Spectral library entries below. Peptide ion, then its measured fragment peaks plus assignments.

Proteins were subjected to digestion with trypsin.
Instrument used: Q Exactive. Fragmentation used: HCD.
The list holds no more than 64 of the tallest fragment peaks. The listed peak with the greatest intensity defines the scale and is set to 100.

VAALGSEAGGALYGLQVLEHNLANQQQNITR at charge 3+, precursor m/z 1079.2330
242.15/100 (b(3)),171.11/61 (b(2)),214.12/50,186.12/42 (y(3)-H2O++),1269.17/41 (y(23)++),
1056.56/36,1441.21/29 (y(27)++),1120.59/28,744.41/24,1304.67/23 (y(24)++),
1038.54/23 (y(18)++),1177.12/23 (y(20)++ 13C),1436.71/23 (y(12)),197.13/22,1702.89/21,
743.41/20,1120.07/19 (y(19)++),143.12/18 (a(2)),1241.14/18,1413.19/18,
175.12/18 (y(1)),327.20/18,1565.76/17 (y(13)),1072.54/17 (y(9)),1299.67/17 (y(11)),
742.40/16 (y(6)-NH3),327.24/14,299.17/14 (GLQ internal),1701.89/13,207.89/13,
1121.06/13,1001.50/12 (y(8)),1678.83/12 (y(14)),313.19/12 (AALG internal),1176.61/12 (y(20)++),
654.27/10,157.13/10,1677.77/10,1015.54/10,207.87/10,
1369.72/9,2711.37/9,268.16/8,631.35/8 (y(5)),503.29/8 (y(4)),
1433.22/8,1437.74/8,1432.70/8 (y(27)-NH3++),228.14/8,1296.65/8,
1185.63/8 (y(10)),1492.77/8,276.16/8 (y(2)),389.25/8 (y(3)),835.38/8,
1111.58/8 (y(19)-NH3++),529.26/8,1369.14/8,1306.20/8,906.95/7,
310.21/7,445.27/7,1260.64/7 (y(23)-NH3++),887.46/7 (y(7))
Reliability: 0.99

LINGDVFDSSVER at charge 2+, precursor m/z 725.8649
199.18/100 (a(2)),1224.55/67 (y(11)),839.39/65 (y(7)),577.29/45 (y(5)),938.46/35 (y(8)),
1110.51/29 (y(10)),227.17/26 (b(2)),692.32/26 (y(6)),287.10/23 (NGD internal),175.12/23 (y(1)),
172.07/17 (NG internal),1053.48/15 (y(9)),1207.52/14 (y(11)-NH3),136.08/8,110.07/8,
386.17/8 (NGDV internal),490.26/7 (y(4)),299.06/7,159.09/6,129.10/6,
147.11/6,120.08/6 (Imm-F),228.13/6 (IN internal),341.14/5,197.13/5,
304.16/5 (y(2)),902.42/5,499.25/5,383.16/5,400.18/5 (INGD internal),
513.26/4 (b(5)),369.13/4,341.22/4 (b(3)),169.13/4,355.12/4,
285.16/4 (ING internal),358.17/4,130.09/4,226.08/4,202.08/3,
450.23/3,482.22/3,1358.59/3,1045.55/3,944.51/3,
155.08/3,837.37/3,1337.62/3 (y(12)),716.39/3,244.09/3,
943.51/3,966.41/3,822.36/3 (y(7)-NH3),518.22/3,298.10/3,
345.21/3,582.31/3,821.37/3,272.12/3 (GDV internal),427.18/3,
708.34/3,359.03/2,752.37/2,155.04/2
Reliability: 0.99